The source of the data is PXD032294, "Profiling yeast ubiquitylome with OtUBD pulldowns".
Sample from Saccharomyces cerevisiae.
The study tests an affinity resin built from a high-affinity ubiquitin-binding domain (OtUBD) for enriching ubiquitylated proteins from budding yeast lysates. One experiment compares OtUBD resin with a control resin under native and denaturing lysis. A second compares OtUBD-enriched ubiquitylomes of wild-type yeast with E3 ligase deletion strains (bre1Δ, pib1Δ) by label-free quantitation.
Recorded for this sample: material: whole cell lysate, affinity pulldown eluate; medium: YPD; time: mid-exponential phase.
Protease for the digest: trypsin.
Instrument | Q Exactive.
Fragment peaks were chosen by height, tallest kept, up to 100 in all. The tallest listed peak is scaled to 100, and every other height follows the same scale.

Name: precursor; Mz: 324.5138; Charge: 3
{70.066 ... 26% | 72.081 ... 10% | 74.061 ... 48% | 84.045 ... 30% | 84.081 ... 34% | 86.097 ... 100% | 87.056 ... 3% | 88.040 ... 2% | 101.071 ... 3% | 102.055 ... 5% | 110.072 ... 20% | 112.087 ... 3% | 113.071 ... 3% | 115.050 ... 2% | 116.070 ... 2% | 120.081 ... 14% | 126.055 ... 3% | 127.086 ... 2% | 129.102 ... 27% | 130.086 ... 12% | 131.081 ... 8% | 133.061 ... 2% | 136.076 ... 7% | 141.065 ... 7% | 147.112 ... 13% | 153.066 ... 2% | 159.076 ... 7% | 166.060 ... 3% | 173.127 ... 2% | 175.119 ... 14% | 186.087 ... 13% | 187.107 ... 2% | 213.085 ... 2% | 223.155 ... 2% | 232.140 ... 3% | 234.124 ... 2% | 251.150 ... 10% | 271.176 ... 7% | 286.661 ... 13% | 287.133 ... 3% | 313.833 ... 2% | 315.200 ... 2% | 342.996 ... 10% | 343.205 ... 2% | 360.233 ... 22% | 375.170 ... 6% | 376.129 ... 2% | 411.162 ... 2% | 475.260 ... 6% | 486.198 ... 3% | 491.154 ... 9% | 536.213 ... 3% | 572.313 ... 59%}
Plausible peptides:
1. TGGAIPDKGR (99%)
Monoisotopic mass: 970.5196 Da
Error: -0.0 ppm
Backbone bonds with an ion: 7 of 9
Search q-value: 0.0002
Precursor neutral mass: 970.520 Da
Assigned peaks: 86.097: imm L/I, 572.313: y5, 74.061: a1, 84.081: imm K-NH3, 70.066: imm P, 360.233: y3, 175.119: y1, 186.087: internal-GGA, 286.661: y5^2, 131.081: a2, 159.076: b2, 141.065: b2-H2O, 475.260: y4, 232.140: y2, 87.056: internal-GG-CO, 287.133: b4, 112.087: imm R-NH3, 88.040: imm D, 213.085: internal-PD, 343.205: y6^2, 115.050: internal-GG